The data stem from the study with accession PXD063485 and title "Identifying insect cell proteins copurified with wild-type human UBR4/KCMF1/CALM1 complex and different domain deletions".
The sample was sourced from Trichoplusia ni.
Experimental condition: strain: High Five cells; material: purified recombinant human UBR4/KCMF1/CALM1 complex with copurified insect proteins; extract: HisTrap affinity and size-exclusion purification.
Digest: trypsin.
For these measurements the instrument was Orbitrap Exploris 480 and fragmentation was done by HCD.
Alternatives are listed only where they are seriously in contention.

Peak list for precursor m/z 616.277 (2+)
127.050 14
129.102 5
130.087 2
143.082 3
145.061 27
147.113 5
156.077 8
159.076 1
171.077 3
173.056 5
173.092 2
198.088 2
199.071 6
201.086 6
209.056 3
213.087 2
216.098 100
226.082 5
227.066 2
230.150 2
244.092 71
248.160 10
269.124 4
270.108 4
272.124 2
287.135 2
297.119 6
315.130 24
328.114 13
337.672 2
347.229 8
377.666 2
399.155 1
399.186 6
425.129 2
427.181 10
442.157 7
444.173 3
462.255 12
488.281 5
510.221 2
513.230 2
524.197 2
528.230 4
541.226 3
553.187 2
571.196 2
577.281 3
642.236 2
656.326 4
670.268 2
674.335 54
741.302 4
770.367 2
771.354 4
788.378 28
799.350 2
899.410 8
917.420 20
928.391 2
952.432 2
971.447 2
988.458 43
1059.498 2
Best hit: (cam)-DAAENPDDVTK
Assignment confidence: favoured, 65%
Competing matches: D(cam)AAENPDDVTK (outside chance, 25%)
Source protein: 60S ribosomal protein L13 (LOC113497028, A0A7E5VV98)
Protein positions: 199-209
Species: Trichoplusia ni
Observed mass: 1230.539 Da
Matched peaks for the first candidate:
129.102,y1-H2O
130.087,y1-NH3
143.082,internal AA
145.061,a1
147.113,y1
173.056,b1
173.092,internal AE-CO
201.086,internal AE
213.087,internal PD
216.098,a2
226.082,b2-H2O
230.150,y2-H2O
244.092,b2
248.160,y2
272.124,internal AAE
287.135,a3
297.119,b3-H2O
315.130,b3
328.114,internal PDD
337.672,y6²⁺
347.229,y3
427.181,internal PDDV
442.157,internal NPDD
444.173,b4
462.255,y4
528.230,internal PDDVT
577.281,y5
656.326,y6-H2O
674.335,y6
770.367,y7-H2O
771.354,y7-NH3
788.378,y7
899.410,y8-H2O
917.420,y8
988.458,y9
1059.498,y10